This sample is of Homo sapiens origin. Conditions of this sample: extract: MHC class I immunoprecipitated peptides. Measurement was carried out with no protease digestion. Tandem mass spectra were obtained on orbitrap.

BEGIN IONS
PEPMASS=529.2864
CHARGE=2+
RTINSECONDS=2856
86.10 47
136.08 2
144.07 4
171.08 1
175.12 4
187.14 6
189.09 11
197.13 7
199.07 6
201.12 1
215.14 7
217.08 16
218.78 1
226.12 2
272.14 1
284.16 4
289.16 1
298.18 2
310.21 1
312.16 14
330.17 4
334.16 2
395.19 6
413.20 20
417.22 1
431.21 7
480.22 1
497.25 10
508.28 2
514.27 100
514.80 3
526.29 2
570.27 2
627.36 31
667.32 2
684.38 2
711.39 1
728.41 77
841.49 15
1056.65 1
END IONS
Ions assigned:
y1 +R	175.12
y2 +N	289.16
y3 +Q	417.22
y4 +P	514.27
y5 +L	627.36
y6 +T	728.41
y7 +I	841.49
b2 +DT	217.08
b3 +I	330.17
b4 +T	431.21
y2-NH3	272.14
y4-NH3	497.25
b2-H2O	199.07
b3-H2O	312.16
b4-H2O	413.20
b5-H2O	526.29
a2	189.09
internal TI-CO	187.14
internal TI-H2O	197.13
internal TI	215.14
internal PQ	226.12
immonium L/I	86.10
Rank 1: DTITLPQNR [high, 99%]
Molecular formula: C44H76N14O16
Intensity explained: 91%
Organism: Homo sapiens
Measured neutral mass: 1056.558 Da